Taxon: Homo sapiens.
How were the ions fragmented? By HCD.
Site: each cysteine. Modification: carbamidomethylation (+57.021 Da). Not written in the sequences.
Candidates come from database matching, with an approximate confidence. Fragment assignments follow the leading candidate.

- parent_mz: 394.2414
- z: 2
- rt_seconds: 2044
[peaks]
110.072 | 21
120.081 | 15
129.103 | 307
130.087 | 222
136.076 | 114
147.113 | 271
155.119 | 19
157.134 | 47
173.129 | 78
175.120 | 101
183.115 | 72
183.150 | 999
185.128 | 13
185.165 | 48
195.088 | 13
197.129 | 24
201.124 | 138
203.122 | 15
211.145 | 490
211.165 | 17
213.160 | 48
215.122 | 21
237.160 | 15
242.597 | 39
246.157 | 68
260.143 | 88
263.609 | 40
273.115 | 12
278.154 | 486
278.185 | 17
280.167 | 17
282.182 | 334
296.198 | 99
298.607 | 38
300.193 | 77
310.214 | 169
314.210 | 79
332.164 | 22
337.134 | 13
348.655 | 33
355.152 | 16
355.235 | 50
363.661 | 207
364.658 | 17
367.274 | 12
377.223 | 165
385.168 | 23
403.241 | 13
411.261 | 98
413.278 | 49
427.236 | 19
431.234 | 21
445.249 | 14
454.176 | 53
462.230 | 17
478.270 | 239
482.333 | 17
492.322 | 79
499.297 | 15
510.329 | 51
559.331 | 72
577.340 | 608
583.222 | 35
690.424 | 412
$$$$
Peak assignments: y1 +K (147.113) | y2 +M (278.154) | y3 +V (377.223) | y4 +T (478.270) | y5 +V (577.340) | y6 +L (690.424) | b2 +PL (211.145) | b3 +V (310.214) | b4 +T (411.261) | b5 +V (510.329) | y1-H2O (129.103) | y1-NH3 (130.087) | y2-H2O (260.143) | y5-H2O (559.331) | y5-H2O²⁺ (280.167) | b5-H2O (492.322) | a2 (183.150) | a5 (482.333) | int. VT-CO (173.129) | int. VT-H2O (183.115) | int. LV-CO (185.165) | int. VT (201.124) | int. LV (213.160) | int. VTV-H2O (282.182) | int. LVT-H2O (296.198) | int. VTV (300.193) | int. LVT (314.210) | int. TVM (332.164) | int. LVTV (413.278) | int. VTVM (431.234)
Rank 1: PLVTVMK
How sure: almost certain
PTMs: none; Calculated mass: 786.4673 Da; Precursor error: +1.1 ppm; Precursor neutral mass: 786.468 Da; Residues whose order the peaks leave open: none